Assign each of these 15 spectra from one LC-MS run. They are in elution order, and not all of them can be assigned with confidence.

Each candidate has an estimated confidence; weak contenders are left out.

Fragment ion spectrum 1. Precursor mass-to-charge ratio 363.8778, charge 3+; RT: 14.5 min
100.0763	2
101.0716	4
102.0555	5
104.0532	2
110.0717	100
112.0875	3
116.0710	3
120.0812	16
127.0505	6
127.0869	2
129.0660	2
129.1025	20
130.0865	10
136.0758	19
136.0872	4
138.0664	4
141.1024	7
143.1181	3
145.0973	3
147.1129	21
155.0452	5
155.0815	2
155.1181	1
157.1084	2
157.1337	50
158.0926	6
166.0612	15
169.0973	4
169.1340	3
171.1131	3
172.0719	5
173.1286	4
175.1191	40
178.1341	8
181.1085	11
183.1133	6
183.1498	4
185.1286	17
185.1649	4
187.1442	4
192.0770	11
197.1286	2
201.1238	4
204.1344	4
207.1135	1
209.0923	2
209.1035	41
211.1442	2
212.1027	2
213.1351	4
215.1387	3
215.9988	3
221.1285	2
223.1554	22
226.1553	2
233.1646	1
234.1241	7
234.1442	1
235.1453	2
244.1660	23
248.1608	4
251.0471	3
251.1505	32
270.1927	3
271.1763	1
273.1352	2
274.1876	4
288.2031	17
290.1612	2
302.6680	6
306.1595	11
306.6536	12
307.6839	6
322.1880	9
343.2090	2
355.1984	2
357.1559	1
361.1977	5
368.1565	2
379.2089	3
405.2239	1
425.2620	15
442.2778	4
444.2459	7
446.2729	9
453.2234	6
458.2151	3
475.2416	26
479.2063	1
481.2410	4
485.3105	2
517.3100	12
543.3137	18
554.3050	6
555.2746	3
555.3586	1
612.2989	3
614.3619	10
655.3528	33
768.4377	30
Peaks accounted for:
* 175.1191 = y1
* 288.2031 = y2
* 425.2620 = y3
* 213.1351 = y3++
* 554.3050 = y4
* 655.3528 = y5
* 768.4377 = y6
* 185.1286 = b2
* 322.1880 = b3
* 157.1084 = y1-H2O
* 158.0926 = y1-NH3
* 270.1927 = y2-H2O
* 271.1763 = y2-NH3
* 444.2459 = y7-H2O++
* 157.1337 = a2
* 368.1565 = internal-TEH
* 481.2410 = internal-HLTE
* 102.0555 = immonium E
* 110.0717 = immonium H
* 112.0875 = immonium R-NH3
Match: IAHLTEHLR
Reliability: probable

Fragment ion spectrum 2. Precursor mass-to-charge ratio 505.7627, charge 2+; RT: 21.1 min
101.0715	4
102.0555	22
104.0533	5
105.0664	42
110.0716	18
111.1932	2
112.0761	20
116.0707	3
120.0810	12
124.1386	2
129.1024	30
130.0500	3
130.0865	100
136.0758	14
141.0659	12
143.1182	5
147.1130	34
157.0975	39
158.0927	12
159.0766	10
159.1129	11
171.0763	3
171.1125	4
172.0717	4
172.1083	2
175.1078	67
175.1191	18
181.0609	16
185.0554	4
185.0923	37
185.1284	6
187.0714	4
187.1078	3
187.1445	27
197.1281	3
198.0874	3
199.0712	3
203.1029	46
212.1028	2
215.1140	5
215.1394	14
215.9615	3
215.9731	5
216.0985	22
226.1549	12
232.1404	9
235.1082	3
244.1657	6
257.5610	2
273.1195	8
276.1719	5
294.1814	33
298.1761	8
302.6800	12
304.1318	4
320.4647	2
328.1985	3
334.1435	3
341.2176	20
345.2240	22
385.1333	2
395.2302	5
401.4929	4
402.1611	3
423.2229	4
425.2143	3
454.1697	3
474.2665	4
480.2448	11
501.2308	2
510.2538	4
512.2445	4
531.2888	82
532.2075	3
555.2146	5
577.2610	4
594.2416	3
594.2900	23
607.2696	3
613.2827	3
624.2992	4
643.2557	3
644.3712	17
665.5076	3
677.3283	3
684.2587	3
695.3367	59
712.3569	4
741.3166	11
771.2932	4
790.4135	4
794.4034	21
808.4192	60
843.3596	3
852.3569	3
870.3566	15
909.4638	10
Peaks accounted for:
* 147.1130 = y1
* 294.1814 = y2
* 423.2229 = y3
* 480.2448 = y4
* 594.2900 = y5
* 695.3367 = y6
* 808.4192 = y7
* 909.4638 = y8
* 203.1029 = b2
* 129.1024 = y1-H2O
* 130.0865 = y1-NH3
* 276.1719 = y2-H2O
* 577.2610 = y5-NH3
* 677.3283 = y6-H2O
* 790.4135 = y7-H2O
* 185.0923 = b2-H2O
* 298.1761 = b3-H2O
* 175.1078 = a2
* 159.0766 = internal-GE-CO
* 172.0717 = internal-NG
* 187.0714 = internal-GE
* 187.1445 = internal-TL-CO
* 197.1281 = internal-TL-H2O
* 198.0874 = internal-TN-H2O
* 215.1394 = internal-TL
* 216.0985 = internal-TN
* 273.1195 = internal-TNG
* 402.1611 = internal-TNGE
* 102.0555 = immonium E
* 120.0810 = immonium F
Match: TTLTNGEFK
Reliability: secure

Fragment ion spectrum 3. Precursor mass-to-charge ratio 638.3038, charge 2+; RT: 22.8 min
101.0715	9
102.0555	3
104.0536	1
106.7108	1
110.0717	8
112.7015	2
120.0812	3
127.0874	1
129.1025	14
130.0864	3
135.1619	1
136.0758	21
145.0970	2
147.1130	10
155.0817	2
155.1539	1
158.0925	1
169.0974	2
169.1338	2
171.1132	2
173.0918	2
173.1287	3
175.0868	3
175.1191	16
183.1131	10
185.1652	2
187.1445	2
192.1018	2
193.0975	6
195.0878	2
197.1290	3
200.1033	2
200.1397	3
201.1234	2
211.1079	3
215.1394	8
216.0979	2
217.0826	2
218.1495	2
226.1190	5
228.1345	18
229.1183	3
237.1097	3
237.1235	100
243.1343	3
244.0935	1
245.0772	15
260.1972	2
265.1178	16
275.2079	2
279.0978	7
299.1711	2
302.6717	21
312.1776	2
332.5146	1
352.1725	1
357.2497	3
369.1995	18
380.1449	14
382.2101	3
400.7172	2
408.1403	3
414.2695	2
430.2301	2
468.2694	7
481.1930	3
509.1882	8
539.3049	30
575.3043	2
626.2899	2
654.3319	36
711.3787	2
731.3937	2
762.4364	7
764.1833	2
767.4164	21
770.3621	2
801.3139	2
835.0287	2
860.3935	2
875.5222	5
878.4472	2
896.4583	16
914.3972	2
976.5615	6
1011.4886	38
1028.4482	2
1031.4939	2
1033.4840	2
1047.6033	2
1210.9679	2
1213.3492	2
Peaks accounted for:
* 175.1191 = y1
* 312.1776 = y2
* 369.1995 = y3
* 468.2694 = y4
* 539.3049 = y5
* 654.3319 = y6
* 767.4164 = y7
* 896.4583 = y8
* 1011.4886 = y9
* 265.1178 = b2
* 380.1449 = b3
* 509.1882 = b4
* 158.0925 = y1-NH3
* 352.1725 = y3-NH3
* 878.4472 = y8-H2O
* 237.1235 = a2
* 481.1930 = a4
* 171.1132 = internal-AV
* 195.0878 = internal-GH
* 201.1234 = internal-ID-CO
* 215.1394 = internal-EI-CO
* 217.0826 = internal-DE-CO
* 228.1345 = internal-AVG
* 229.1183 = internal-ID
* 243.1343 = internal-EI
* 245.0772 = internal-DE
* 279.0978 = internal-YD
* 408.1403 = internal-YDE
* 102.0555 = immonium E
* 110.0717 = immonium H
* 136.0758 = immonium Y
Match: TYDEIDAVGHR
Reliability: secure

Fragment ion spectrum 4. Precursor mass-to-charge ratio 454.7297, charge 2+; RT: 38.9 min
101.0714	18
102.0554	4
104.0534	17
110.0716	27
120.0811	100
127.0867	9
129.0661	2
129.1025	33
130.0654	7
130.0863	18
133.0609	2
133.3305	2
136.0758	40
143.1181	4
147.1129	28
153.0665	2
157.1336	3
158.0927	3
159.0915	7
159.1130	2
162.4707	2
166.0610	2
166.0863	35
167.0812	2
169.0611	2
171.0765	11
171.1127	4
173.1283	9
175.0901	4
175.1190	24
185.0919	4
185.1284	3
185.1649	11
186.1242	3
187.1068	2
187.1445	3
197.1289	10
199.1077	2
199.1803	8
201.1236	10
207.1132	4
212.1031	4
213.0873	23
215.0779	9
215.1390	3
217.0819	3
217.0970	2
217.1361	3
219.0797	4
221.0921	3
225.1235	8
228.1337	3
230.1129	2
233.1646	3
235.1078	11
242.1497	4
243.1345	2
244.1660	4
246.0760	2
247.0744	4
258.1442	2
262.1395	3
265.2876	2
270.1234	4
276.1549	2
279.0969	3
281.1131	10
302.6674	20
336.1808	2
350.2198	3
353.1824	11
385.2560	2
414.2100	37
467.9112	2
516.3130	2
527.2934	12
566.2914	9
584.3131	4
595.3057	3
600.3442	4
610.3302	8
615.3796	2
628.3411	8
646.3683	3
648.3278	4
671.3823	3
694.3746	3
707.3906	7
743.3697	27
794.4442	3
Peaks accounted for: no assignments
Match: unknown

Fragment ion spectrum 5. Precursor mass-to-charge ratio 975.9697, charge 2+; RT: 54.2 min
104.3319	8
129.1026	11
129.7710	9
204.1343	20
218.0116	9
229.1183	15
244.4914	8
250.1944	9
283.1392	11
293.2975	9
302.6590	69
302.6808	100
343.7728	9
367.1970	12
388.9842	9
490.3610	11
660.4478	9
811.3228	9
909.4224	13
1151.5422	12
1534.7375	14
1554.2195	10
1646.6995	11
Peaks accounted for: no assignments
Match: unidentified

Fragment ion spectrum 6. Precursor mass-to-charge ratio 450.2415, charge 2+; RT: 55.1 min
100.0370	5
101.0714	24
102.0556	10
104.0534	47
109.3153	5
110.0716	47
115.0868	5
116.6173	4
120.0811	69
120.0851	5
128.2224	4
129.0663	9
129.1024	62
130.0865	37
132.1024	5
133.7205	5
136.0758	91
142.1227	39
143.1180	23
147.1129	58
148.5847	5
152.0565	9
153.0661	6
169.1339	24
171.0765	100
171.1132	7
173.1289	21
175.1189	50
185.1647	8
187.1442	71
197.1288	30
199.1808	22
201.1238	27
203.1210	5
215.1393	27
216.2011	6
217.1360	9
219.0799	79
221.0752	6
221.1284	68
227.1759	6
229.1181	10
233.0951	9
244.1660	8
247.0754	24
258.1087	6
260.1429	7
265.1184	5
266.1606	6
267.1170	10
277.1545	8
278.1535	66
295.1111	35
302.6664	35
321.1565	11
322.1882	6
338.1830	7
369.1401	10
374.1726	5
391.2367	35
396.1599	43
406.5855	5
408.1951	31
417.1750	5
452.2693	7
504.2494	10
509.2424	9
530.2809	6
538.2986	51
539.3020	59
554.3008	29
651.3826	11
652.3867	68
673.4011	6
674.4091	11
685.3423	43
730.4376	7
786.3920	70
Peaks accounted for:
* 147.1129 = y1
* 278.1535 = y2
* 391.2367 = y3
* 554.3008 = y4
* 685.3423 = y5
* 786.3920 = y6
* 215.1393 = b2
* 509.2424 = b4
* 129.1024 = y1-H2O
* 130.0865 = y1-NH3
* 260.1429 = y2-H2O
* 197.1288 = b2-H2O
* 187.1442 = a2
* 396.1599 = internal-TMY
* 408.1951 = internal-MYL
* 104.0534 = immonium M
* 136.0758 = immonium Y
Match: ITMYLMK
Reliability: probable

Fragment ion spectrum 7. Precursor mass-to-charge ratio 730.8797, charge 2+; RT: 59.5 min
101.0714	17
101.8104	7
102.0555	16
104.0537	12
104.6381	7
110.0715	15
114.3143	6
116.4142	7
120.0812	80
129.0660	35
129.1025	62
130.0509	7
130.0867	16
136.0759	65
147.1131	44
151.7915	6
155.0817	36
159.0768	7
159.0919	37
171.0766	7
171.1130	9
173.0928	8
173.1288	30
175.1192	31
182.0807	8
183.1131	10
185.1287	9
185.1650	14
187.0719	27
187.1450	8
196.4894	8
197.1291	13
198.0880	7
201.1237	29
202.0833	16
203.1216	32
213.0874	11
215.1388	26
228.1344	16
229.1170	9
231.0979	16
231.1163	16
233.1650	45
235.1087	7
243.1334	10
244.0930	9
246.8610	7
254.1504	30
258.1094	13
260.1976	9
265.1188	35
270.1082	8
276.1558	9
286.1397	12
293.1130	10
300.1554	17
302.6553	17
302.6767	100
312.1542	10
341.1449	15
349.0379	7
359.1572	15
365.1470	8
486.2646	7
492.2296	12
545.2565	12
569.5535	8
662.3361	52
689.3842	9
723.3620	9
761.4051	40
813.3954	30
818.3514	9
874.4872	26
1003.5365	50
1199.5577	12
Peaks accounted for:
* 147.1131 = y1
* 276.1558 = y2
* 492.2296 = y4
* 662.3361 = y6
* 761.4051 = y7
* 874.4872 = y8
* 1003.5365 = y9
* 129.0660 = b2
* 258.1094 = b3
* 359.1572 = b4
* 129.1025 = y1-H2O
* 130.0867 = y1-NH3
* 341.1449 = b4-H2O
* 101.0714 = a2
* 102.0555 = immonium E
Match: AGETVEIVGLSEEK
Reliability: secure

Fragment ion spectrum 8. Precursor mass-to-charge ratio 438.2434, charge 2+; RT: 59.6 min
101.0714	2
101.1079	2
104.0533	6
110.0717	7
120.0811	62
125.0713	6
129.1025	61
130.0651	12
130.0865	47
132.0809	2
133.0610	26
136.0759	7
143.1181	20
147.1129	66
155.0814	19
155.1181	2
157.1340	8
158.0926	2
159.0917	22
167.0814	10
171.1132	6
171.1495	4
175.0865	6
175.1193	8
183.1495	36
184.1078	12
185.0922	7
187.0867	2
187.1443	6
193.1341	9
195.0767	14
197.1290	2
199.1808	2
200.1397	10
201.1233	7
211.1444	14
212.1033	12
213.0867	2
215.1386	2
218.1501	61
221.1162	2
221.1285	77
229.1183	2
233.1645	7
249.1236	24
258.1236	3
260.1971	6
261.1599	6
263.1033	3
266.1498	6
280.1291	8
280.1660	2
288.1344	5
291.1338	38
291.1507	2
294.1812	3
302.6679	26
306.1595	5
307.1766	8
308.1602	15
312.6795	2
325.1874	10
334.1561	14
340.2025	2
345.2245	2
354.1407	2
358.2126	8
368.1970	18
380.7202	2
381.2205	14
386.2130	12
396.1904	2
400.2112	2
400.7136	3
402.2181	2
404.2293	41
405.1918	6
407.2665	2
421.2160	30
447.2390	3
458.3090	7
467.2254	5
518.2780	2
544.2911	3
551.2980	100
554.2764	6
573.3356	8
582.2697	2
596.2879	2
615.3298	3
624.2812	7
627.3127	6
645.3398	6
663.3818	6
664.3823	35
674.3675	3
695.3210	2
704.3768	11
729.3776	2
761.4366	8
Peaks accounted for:
* 147.1129 = y1
* 218.1501 = y2
* 404.2293 = y3
* 551.2980 = y4
* 664.3823 = y5
* 761.4366 = y6
* 381.2205 = y6++
* 212.1033 = b2
* 325.1874 = b3
* 729.3776 = b6
* 129.1025 = y1-H2O
* 130.0865 = y1-NH3
* 200.1397 = y2-H2O
* 201.1233 = y2-NH3
* 195.0767 = b2-NH3
* 307.1766 = b3-H2O
* 308.1602 = b3-NH3
* 184.1078 = a2
* 183.1495 = internal-PL-CO
* 211.1444 = internal-PL
* 233.1645 = internal-LF-CO
* 258.1236 = internal-WA
* 261.1599 = internal-LF
* 306.1595 = internal-FW-CO
* 334.1561 = internal-FW
* 358.2126 = internal-PLF
* 405.1918 = internal-FWA
* 447.2390 = internal-LFW
* 518.2780 = internal-LFWA
* 544.2911 = internal-PLFW
* 615.3298 = internal-PLFWA
* 101.1079 = immonium K
* 120.0811 = immonium F
* 159.0917 = immonium W
Match: NPLFWAK
Reliability: probable

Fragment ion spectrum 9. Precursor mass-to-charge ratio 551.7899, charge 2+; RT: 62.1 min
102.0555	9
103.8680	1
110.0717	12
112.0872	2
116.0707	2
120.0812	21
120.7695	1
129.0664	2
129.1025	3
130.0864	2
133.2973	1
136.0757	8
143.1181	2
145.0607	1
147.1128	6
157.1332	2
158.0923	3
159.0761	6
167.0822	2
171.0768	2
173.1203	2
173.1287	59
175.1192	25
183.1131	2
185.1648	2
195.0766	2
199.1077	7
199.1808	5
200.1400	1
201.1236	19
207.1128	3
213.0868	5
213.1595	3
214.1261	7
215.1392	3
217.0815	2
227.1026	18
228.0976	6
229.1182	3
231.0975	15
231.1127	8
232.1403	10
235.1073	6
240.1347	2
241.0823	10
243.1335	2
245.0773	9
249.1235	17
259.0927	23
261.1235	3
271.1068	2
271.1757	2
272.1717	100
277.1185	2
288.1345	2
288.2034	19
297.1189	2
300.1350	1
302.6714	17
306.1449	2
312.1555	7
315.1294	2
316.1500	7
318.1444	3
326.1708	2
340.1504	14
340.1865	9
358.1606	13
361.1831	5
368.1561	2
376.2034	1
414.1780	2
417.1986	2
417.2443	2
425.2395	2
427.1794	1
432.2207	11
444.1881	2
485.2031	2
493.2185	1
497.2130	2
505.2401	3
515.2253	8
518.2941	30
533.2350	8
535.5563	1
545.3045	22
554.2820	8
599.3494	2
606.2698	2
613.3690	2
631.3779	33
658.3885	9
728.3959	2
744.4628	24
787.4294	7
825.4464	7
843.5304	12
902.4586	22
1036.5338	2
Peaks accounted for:
* 175.1192 = y1
* 232.1403 = y2
* 361.1831 = y3
* 432.2207 = y4
* 545.3045 = y5
* 658.3885 = y6
* 787.4294 = y7
* 902.4586 = y8
* 201.1236 = b2
* 316.1500 = b3
* 158.0923 = y1-NH3
* 183.1131 = b2-H2O
* 427.1794 = b4-H2O
* 173.1287 = a2
* 340.1504 = internal-LDE-H2O
* 358.1606 = internal-LDE
* 102.0555 = immonium E
* 112.0872 = immonium R-NH3
Match: SLDELLAEGR
Reliability: secure

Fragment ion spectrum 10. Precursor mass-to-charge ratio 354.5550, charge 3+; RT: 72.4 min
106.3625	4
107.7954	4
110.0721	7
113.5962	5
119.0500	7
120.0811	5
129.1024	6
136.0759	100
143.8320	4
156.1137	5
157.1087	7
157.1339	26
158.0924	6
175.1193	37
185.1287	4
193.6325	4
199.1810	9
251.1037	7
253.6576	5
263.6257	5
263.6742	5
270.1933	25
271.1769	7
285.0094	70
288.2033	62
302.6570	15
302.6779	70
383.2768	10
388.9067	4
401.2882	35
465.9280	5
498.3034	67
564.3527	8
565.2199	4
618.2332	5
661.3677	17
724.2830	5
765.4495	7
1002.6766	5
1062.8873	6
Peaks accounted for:
* 175.1193 = y1
* 288.2033 = y2
* 401.2882 = y3
* 564.3527 = y4
* 270.1933 = b2
* 383.2768 = b3
* 498.3034 = b4
* 661.3677 = b5
* 157.1087 = y1-H2O
* 158.0924 = y1-NH3
* 271.1769 = y2-NH3
* 136.0759 = immonium Y
Match: RLLDYLIR
Reliability: probable

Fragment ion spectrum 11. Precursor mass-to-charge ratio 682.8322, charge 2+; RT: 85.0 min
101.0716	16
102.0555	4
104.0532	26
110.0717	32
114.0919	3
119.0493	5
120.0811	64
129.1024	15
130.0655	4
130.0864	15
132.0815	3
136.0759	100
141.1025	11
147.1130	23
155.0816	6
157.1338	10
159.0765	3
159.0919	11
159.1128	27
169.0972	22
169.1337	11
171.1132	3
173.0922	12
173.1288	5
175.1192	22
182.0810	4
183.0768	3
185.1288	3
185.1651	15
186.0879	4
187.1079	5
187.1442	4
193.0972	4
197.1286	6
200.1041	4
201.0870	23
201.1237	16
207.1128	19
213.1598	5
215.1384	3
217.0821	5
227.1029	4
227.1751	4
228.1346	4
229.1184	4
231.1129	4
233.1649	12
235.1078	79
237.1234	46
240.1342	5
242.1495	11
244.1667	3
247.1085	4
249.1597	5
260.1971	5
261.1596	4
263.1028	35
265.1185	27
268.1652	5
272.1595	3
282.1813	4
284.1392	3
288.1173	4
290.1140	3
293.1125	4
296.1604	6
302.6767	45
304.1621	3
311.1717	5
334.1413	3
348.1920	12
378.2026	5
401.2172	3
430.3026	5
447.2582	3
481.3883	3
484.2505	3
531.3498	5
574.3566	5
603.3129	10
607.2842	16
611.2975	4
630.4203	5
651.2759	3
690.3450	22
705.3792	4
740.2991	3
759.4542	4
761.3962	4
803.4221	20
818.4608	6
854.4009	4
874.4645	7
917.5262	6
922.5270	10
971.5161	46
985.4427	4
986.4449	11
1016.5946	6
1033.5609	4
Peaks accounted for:
* 175.1192 = y1
* 304.1621 = y2
* 603.3129 = y5
* 690.3450 = y6
* 803.4221 = y7
* 874.4645 = y8
* 971.5161 = y9
* 263.1028 = b2
* 235.1078 = a2
* 272.1595 = internal-ALS
* 282.1813 = internal-PAL
* 102.0555 = immonium E
* 104.0532 = immonium M
* 120.0811 = immonium F
Match: DFMPALSGIEER
Reliability: probable

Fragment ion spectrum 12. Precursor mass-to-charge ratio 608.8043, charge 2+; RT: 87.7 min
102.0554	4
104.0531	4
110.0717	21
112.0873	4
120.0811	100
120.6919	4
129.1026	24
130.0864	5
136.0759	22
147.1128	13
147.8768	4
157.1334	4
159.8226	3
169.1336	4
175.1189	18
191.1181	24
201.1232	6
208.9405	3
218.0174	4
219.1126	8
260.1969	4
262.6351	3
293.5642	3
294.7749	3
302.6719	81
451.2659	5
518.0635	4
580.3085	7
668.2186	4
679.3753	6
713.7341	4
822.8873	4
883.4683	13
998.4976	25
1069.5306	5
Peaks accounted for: no assignments
Match: unassigned

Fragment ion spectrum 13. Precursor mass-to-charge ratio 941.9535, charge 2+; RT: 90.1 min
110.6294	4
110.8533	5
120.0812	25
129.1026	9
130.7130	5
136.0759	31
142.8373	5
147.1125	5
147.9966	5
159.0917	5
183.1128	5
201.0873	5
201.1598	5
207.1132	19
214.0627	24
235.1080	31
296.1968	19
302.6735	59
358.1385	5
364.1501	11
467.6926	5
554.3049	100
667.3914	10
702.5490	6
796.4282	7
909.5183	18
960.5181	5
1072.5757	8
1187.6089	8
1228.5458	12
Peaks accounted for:
* 554.3049 = y5
* 667.3914 = y6
* 796.4282 = y7
* 909.5183 = y8
* 1072.5757 = y9
* 1187.6089 = y10
* 235.1080 = b2
* 364.1501 = b3
* 207.1132 = a2
* 201.0873 = internal-EA
* 120.0812 = immonium F
* 136.0759 = immonium Y
Match: AYEAFNDYLEIPANPR
Reliability: secure

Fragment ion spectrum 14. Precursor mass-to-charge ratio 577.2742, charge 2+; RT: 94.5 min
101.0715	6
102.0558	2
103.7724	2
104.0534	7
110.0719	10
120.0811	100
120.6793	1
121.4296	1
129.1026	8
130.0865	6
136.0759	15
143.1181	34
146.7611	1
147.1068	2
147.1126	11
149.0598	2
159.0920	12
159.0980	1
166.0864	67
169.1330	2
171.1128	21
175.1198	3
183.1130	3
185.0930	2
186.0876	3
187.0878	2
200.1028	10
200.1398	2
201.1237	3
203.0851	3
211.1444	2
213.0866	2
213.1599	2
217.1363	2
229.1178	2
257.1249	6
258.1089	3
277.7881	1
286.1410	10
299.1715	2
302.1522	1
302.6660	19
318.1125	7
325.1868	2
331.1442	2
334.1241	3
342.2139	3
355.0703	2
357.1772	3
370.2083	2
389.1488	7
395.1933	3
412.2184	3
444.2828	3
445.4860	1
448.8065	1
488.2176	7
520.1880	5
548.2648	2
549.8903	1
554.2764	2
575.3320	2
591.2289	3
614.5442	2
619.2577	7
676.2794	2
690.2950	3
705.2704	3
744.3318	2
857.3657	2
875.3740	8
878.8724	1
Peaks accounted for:
* 166.0864 = y1
* 171.1128 = b2
* 286.1410 = b3
* 357.1772 = b4
* 488.2176 = b5
* 619.2577 = b6
* 690.2950 = b7
* 875.3740 = b9
* 857.3657 = b9-H2O
* 143.1181 = a2
* 186.0876 = internal-QG
* 200.1028 = internal-AQ
* 203.0851 = internal-AM
* 257.1249 = internal-AQG
* 258.1089 = internal-ADA
* 299.1715 = internal-QGI
* 318.1125 = internal-DAM
* 331.1442 = internal-MAQ
* 334.1241 = internal-AMM
* 370.2083 = internal-AQGI
* 389.1488 = internal-ADAM
* 101.0715 = immonium Q
* 104.0534 = immonium M
* 120.0811 = immonium F
Match: VADAMMAQGIF
Reliability: probable

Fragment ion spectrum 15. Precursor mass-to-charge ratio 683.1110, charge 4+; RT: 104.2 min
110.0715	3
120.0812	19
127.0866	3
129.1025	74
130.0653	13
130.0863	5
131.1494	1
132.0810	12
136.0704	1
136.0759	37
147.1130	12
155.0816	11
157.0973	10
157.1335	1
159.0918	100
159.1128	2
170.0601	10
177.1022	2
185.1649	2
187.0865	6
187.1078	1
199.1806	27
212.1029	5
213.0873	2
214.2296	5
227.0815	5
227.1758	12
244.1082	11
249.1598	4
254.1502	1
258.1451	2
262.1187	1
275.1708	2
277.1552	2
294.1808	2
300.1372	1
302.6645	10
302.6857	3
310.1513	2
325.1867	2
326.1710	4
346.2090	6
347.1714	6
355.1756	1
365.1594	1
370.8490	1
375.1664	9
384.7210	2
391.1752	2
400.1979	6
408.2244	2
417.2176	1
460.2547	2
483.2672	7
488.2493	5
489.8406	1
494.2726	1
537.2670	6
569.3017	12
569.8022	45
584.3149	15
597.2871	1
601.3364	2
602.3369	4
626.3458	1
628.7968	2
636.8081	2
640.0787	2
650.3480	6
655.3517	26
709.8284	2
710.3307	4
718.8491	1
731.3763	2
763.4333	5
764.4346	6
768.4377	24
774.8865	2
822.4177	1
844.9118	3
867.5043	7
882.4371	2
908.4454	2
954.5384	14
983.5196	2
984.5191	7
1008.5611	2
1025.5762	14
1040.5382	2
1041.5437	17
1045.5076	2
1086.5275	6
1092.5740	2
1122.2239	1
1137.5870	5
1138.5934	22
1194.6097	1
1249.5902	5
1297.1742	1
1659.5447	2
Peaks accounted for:
* 147.1130 = y1
* 275.1708 = y2
* 346.2090 = y3
* 483.2672 = y4
* 584.3149 = y5
* 655.3517 = y6
* 768.4377 = y7
* 384.7210 = y7++
* 867.5043 = y8
* 954.5384 = y9
* 1025.5762 = y10
* 157.0973 = b2
* 400.1979 = b4
* 130.0863 = y1-NH3
* 258.1451 = y2-NH3
* 129.1025 = a2
* 127.0866 = internal-PG-CO
* 155.0816 = internal-PG
* 159.1128 = internal-SV-CO
* 187.1078 = internal-SV
* 244.1082 = internal-WG
* 249.1598 = internal-YL-CO
* 262.1187 = internal-FN
* 277.1552 = internal-YL
* 310.1513 = internal-ATH
* 325.1867 = internal-PGAV
* 391.1752 = internal-WGF
* 488.2493 = internal-PGAVY
* 601.3364 = internal-PGAVYL
* 110.0715 = immonium H
* 120.0812 = immonium F
* 136.0759 = immonium Y
* 159.0918 = immonium W
Match: GVWGFNGTERPGAVYLASVLATHAQK
Reliability: probable

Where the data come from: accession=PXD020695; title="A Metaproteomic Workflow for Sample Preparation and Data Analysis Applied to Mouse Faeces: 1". Recorded for this sample: organism: mouse gut metagenome; material: faeces. Protease for the digest: trypsin. The peptide ions were fragmented by HCD; the mass spectrometer was Q Exactive HF.